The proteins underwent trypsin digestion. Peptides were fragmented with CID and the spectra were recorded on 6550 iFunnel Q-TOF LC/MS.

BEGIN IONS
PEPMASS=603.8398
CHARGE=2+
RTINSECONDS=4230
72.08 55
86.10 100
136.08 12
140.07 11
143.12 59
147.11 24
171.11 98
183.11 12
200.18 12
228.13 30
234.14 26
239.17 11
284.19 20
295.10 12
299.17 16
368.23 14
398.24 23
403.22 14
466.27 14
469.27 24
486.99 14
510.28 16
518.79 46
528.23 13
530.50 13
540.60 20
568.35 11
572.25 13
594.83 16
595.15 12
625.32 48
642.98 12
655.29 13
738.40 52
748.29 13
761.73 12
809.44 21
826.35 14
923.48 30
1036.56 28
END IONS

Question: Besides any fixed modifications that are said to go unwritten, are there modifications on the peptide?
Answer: None.

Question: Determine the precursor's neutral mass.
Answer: Mass (neutral) 1205.665 Da, computed as (m/z − 1.00728) × 2.

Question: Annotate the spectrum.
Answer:
- 147.11: y1
- 234.14: y2
- 510.28: y4
- 625.32: y5
- 738.40: y6
- 809.44: y7
- 923.48: y8
- 1036.56: y9
- 518.79: y9++
- 171.11: b2
- 284.19: b3
- 398.24: b4
- 469.27: b5
- 143.12: a2
- 594.83: p-H2O++
- 228.13: internal LN
- 299.17: internal LNA
- 72.08: Imm-V
- 86.10: Imm-L/I
- 136.08: Imm-Y

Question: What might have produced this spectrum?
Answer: AVLNAIDYLSK 0.99